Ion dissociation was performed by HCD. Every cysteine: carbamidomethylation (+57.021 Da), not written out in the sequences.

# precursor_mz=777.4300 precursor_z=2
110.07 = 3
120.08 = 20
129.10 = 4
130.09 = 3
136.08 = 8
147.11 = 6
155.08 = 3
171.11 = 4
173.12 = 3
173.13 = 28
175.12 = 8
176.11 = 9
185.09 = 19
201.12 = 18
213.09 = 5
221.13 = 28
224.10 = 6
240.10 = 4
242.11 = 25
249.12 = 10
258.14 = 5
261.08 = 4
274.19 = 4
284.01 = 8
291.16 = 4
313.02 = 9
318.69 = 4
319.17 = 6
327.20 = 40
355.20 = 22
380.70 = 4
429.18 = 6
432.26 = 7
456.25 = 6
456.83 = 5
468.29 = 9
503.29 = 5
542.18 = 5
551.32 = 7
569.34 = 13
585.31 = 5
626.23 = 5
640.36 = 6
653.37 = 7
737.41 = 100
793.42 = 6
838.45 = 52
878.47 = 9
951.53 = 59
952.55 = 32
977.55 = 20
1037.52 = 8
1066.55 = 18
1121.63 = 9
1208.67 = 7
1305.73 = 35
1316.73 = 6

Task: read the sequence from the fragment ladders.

The precursor, m/z 777.4300 with charge state 2+, has neutral mass 1552.845 Da.

y series, C-terminal end first, starting from the mass of water plus a proton (19.018):
y1 175.12: +156.10 = R
y3 319.17: +144.05 = a gap (could be G + S, in either order)
y4 432.26: +113.09 = L/I
y5 503.29: +71.03 = A
y6 640.36: +137.07 = H
y7 737.41: +97.05 = P
y8 838.45: +101.04 = T
y9 951.53: +113.08 = L/I
y11 1121.63: +170.10 = a gap (could be A + V, or G + L/I, in either order)
y12 1208.67: +87.04 = S
y13 1305.73: +97.06 = P
Taking the last y ion from MH+ leaves 248.12 = a gap (could be F + T, in either order)

The steps fix [248.12 Da]PS[170.10 Da]LTPHAL[144.05 Da]R, where a mass stands for residues that they leave open. L is written for L/I.

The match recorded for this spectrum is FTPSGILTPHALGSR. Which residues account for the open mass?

FT weighs 248.116, for the gap of 248.12.
GI weighs 170.106, for the gap of 170.10.
GS weighs 144.053, for the gap of 144.05.
Whole peptide: calculated 1552.836 Da, measured 1552.845.

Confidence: confident
Assignments: {"110.07": "imm. H", "120.08": "imm. F", "171.11": "GI internal", "175.12": "y_1", "185.09": "PS internal", "221.13": "a_2", "224.10": "PSG-H2O internal", "242.11": "PSG internal", "249.12": "b_2", "258.14": "SGI internal", "319.17": "y_3", "355.20": "PSGI internal", "432.26": "y_4", "503.29": "y_5", "585.31": "b_6-H2O", "640.36": "y_6", "653.37": "y_13²⁺", "737.41": "y_7", "838.45": "y_8", "951.53": "y_9", "1121.63": "y_11", "1208.67": "y_12", "1305.73": "y_13"}